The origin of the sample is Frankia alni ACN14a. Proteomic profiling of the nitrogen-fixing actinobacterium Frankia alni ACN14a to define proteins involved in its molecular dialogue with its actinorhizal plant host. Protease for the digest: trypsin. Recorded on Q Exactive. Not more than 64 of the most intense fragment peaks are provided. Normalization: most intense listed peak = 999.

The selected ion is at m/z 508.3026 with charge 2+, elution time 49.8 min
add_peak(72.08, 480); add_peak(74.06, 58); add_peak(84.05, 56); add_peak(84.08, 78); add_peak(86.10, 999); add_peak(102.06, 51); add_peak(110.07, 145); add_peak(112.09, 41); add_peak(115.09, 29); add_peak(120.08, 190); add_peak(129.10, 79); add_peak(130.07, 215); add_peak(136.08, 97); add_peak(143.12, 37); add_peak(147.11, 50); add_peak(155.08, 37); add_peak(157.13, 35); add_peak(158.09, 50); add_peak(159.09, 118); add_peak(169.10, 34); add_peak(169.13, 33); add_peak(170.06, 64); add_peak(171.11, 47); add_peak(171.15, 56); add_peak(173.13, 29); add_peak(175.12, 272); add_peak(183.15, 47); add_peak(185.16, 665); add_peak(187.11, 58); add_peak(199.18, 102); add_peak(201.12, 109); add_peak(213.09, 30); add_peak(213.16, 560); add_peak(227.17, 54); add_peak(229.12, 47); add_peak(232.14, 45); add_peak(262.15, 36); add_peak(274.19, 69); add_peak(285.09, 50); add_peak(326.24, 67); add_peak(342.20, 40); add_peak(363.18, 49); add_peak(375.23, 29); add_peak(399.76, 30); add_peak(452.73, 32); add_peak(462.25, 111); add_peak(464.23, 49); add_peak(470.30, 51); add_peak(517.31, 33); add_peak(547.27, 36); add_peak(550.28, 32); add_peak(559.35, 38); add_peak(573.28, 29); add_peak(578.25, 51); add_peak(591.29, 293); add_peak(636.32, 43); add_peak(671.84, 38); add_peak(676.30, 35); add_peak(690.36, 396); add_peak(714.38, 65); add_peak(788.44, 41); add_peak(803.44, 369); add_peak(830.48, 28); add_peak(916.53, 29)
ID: VLIVEVMGR (near certain)
Modifications: none | Molecular formula: C45H82N12O12S | Matched intensity: 67% | Bond coverage: 8 of 8 | Protein match: Pyrophosphate--fructose 6-phosphate 1-phosphotransferase (pfkA, Q0RFL8) | Position in protein: 163-171 | Stretches of unproven order: none
Peak identities: immonium V 72.08, immonium E-H2O 84.05, immonium L/I 86.10, immonium E 102.06, immonium R-NH3 112.09, y1-NH3 158.09, y1 175.12, a2 185.16, internal LI-CO 199.18, internal VE-CO 201.12, b2 213.16, internal LI 227.17, internal VE 229.12, y2 232.14, b3 326.24, internal IVE 342.20, y3 363.18, y4 462.25, y5 591.29, y6 690.36, y7 803.44, y8 916.53